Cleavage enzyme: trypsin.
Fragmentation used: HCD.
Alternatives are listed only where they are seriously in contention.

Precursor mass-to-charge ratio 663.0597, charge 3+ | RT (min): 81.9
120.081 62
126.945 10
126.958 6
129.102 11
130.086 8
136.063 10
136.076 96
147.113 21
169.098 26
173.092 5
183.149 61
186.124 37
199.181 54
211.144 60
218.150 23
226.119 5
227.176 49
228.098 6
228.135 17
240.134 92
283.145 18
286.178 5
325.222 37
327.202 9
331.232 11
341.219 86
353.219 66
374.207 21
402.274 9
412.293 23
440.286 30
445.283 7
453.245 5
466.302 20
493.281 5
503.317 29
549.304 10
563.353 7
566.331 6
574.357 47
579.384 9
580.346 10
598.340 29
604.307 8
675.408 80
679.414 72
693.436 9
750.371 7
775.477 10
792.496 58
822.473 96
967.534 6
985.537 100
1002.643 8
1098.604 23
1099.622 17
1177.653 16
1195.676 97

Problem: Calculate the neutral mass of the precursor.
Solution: Using (m/z − 1.00728) × 3, the mass is 1986.157 Da.

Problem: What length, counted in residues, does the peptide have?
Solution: The peptide is 19 residues long.

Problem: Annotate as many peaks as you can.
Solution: {"F immonium": 120.081, "y(1)-H2O": 129.102, "y(1)-NH3": 130.086, "Y immonium": 136.076, "y(1)": 147.113, "int. PA": 169.098, "int. TA": 173.092, "int. LP-CO": 183.149, "a(2)": 199.181, "int. LP": 211.144, "y(2)": 218.150, "b(2)": 227.176, "int. LN": 228.135, "int. PAA": 240.134, "int. TAL": 286.178, "int. LNV": 327.202, "y(3)": 331.232, "b(3)": 341.219, "int. PAAL": 353.219, "int. PLY": 374.207, "y(4)": 402.274, "a(4)": 412.293, "b(4)": 440.286, "y(5)": 503.317, "int. PAALPL": 563.353, "y(6)": 574.357, "y(11)^2": 598.340, "y(7)": 675.408, "b(7)": 679.414, "b(8)-NH3": 775.477, "b(8)": 792.496, "y(8)": 822.473, "y(9)-H2O": 967.534, "y(9)": 985.537, "b(10)": 1002.643, "y(11)-H2O": 1177.653, "y(11)": 1195.676}

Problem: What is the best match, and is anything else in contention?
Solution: ILNVPAALPLYFTATALAK
Match probability: 99%
Lower-ranked matches: none

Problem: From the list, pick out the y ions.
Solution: y1, y2, y3, y4, y5, y6, y7, y8, y9 and y11.

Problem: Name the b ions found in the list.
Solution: b2, b3, b4, b7, b8 and b10.